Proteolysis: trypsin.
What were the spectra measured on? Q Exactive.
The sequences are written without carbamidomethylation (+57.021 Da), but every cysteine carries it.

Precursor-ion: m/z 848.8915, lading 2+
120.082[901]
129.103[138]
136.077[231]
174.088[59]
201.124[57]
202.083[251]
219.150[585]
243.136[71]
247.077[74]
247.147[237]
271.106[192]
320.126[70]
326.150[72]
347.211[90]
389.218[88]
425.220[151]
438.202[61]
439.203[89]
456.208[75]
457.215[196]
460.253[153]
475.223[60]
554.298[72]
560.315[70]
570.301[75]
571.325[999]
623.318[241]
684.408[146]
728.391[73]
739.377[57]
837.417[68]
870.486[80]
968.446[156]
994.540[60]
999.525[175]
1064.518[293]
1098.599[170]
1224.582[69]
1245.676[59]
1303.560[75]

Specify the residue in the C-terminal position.
It is lysine (K).

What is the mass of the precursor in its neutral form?
1695.768 Da, the result of (m/z minus 1.00728) times 2.

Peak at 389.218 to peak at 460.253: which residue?
Gap 71.035: alanine (A), residue mass 71.037.

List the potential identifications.
FVFGDYMDVYANQK (prob. 99%)

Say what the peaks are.
389.218 (y3), 460.253 (y4), 623.318 (y5), 837.417 (y7), 968.446 (y8), 1303.560 (y11), 247.147 (b2), 129.103 (y1-H2O), 219.150 (a2), 320.126 (internal FGD), 120.082 (imm F), 136.077 (imm Y)

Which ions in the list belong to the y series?
y3, y4, y5, y7, y8 and y11.

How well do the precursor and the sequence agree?
The mass error is +4.8 ppm, as the calculated m/z is 848.8874.

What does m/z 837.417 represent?
m/z 837.417 = y7; the last 7 residues (DVYANQK), charge 1+.

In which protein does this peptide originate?
1-aminocyclopropane-1-carboxylate oxidase 5 (At1g77330, Q0WPW4), residues 280 to 293; it is shared, with other genes numbering 1.